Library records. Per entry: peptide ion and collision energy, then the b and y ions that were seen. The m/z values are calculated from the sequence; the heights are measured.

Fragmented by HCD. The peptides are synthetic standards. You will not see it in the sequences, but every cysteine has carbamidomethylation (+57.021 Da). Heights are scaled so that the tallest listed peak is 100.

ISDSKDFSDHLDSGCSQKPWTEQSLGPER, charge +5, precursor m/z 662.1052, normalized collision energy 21
175.119:3 (y1)
201.111:3 (y3(2+))
201.123:2 (b2)
229.622:5 (y4(2+))
286.164:8 (y5(2+))
304.162:1 (y2)
316.150:1 (b3)
329.680:4 (y6(2+))
393.709:9 (y7(2+))
401.214:23 (y3)
458.230:100 (y8(2+))
458.236:100 (y4)
566.749:2 (b10(2+))
571.320:27 (y5)
623.291:2 (b11(2+))
627.264:8 (b17(3+))
646.304:2 (b6)
650.320:2 (y11(2+))
658.352:42 (y6)
669.962:2 (b18(3+))
680.804:27 (b12(2+))
702.313:4 (b19(3+))
714.367:1 (y12(2+))
724.320:1 (b13(2+))
752.831:3 (b14(2+))
764.339:16 (b20(3+))
786.410:12 (y7)
798.022:19 (b21(3+))
832.846:5 (b15(2+))
841.036:36 (b22(3+))
876.362:3 (b16(2+))
883.722:13 (b23(3+))
912.733:18 (b24(3+))
915.453:1 (y8)
940.392:8 (b17(2+))
950.428:1 (b25(3+))
969.435:1 (b26(3+))
995.432:1 (b9)
1004.439:1 (b18(2+))

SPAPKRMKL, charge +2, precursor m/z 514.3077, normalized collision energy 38
185.092:45 (b2)
256.129:24 (b3)
386.747:28 (y6(2+))
470.792:29 (y8(2+))
772.486:100 (y6)
843.523:52 (y7)

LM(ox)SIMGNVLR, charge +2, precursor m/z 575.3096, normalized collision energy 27
175.119:4 (y1)
261.127:25 (b2)
288.203:3 (y2)
345.192:1 (y6(2+))
348.159:14 (b3)
387.271:1 (y3)
445.250:1 (y8(2+))
461.243:4 (b4)
501.314:2 (y4)
518.768:10 (y9(2+))
558.336:24 (y5)
592.283:1 (b5)
689.376:45 (y6)
802.460:15 (y7)
862.416:1 (b8)
889.492:100 (y8)
1036.528:3 (y9)

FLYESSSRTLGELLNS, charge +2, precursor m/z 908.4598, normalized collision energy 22
220.093:51 (y2)
261.160:14 (b2)
333.177:37 (y3)
424.223:9 (b3)
446.261:46 (y4)
553.266:9 (b4)
575.304:8 (y5)
632.325:35 (y6)
632.331:35 (y12(2+))
640.298:5 (b5)
685.833:55 (b12(2+))
727.330:2 (b6)
742.375:100 (b13(2+))
745.409:11 (y7)
778.384:17 (y14(2+))
798.917:70 (b14(2+))
846.457:9 (y8)
855.938:61 (b15(2+))
970.463:17 (b8)
1002.558:7 (y9)
1071.510:14 (b9)
1089.590:7 (y10)
1176.622:8 (y11)
1184.595:50 (b10)
1241.616:11 (b11)
1263.654:14 (y12)
1370.659:61 (b12)
1392.697:7 (y13)
1483.743:35 (b13)
1555.760:5 (y14)
1596.827:20 (b14)

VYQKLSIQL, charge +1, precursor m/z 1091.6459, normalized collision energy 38
260.160:11 (y2)
263.139:100 (b2)
391.198:84 (b3)
519.293:13 (b4)
632.377:84 (b5)
719.409:30 (b6)

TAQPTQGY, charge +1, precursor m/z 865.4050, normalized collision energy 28
173.092:2 (b2)
182.081:2 (y1)
239.103:1 (y2)
301.151:7 (b3)
367.161:12 (y3)
398.203:1 (b4)
468.209:5 (y4)
499.251:4 (b5)
565.262:100 (y5)
627.310:7 (b6)
684.331:4 (b7)
693.320:7 (y6)
764.357:1 (y7)

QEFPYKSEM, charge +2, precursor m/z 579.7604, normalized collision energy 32
150.058:33 (y1)
258.108:45 (b2)
279.101:4 (y2)
366.133:4 (y3)
377.676:64 (y6(2+))
405.177:18 (b3)
451.210:6 (y7(2+))
494.228:44 (y4)
505.235:5 (b8(2+))
657.291:28 (y5)
754.344:100 (y6)
901.412:43 (y7)
1009.463:3 (b8)
1030.455:3 (y8)

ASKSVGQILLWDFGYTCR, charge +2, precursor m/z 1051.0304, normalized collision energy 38
159.076:6 (b2)
175.119:25 (y1)
287.171:8 (b3)
374.203:24 (b4)
656.282:12 (y5)
803.350:100 (y6)
918.377:23 (y7)
1104.457:30 (y8)
1217.541:27 (y9)
1330.625:24 (y10)
1443.709:17 (y11)
1628.789:28 (y13)
1814.889:9 (y15)